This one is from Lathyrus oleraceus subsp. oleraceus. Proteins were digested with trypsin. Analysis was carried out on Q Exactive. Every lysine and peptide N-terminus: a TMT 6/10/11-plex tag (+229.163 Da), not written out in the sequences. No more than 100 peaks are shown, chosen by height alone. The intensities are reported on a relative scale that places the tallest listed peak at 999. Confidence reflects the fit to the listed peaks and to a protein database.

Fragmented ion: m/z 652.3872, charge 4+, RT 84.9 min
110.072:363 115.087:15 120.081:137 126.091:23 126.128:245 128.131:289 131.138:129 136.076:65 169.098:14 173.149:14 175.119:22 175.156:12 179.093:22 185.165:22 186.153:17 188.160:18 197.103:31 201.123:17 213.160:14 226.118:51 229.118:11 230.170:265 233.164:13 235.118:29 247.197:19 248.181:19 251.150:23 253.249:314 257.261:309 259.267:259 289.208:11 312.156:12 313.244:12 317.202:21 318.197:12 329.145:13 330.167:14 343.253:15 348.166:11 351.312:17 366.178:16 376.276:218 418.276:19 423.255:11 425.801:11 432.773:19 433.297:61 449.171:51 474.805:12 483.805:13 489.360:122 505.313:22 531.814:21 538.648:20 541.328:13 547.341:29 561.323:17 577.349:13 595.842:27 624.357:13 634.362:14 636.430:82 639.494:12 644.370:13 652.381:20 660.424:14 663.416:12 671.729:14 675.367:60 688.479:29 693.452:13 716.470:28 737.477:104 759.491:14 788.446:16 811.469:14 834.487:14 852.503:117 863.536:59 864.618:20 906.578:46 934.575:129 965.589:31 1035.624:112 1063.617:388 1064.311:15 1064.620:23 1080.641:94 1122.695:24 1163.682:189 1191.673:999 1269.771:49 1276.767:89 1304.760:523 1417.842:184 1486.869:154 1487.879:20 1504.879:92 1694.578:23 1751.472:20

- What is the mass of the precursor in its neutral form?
  With 1.00728 as the proton mass, (m/z − 1.00728) × 4 = 2605.520 Da.

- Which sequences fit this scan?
  KEFAEQLLSHLDTFLK (99%)

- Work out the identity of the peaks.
  - Imm-H, 110.07
- Imm-F, 120.08
- tag reporter, 126.13
- tag reporter, 128.13
- tag reporter, 131.14
- int LS, 201.12
- int LD, 229.12
- intact tag, 230.17
- int HL, 251.15
- int LDT-H2O, 312.16
- int AEQ, 329.15
- int LDT, 330.17
- int HLD, 366.18
- y1, 376.28
- y2, 489.36
- y3, 636.43
- b7-NH3²⁺, 644.37
- parent⁴⁺, 652.38
- a2, 688.48
- b2, 716.47
- y4, 737.48
- y5-H2O, 834.49
- y5, 852.50
- b3, 863.54
- a4, 906.58
- b4, 934.58
- y6, 965.59
- a5, 1035.62
- b5, 1063.62
- b5 isotope, 1064.62
- a6, 1163.68
- b6, 1191.67
- a7, 1276.77
- b7, 1304.76
- b8, 1417.84
- b9-H2O, 1486.87
- b9-H2O isotope, 1487.88
- b9, 1504.88